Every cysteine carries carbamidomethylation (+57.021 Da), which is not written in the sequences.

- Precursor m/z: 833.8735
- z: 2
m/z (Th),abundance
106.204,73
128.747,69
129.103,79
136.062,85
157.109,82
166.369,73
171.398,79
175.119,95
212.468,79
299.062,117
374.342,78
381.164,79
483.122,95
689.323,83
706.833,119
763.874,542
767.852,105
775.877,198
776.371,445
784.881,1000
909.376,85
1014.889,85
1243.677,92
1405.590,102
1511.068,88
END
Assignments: nothing assigned
Sequence: unidentified
Measured neutral mass: 1665.732 Da

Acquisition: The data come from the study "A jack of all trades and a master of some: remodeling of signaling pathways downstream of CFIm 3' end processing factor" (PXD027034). Sample organism: Homo sapiens. The sample: material: cultured cells (cell line). Instrument for these spectra: Q Exactive HF.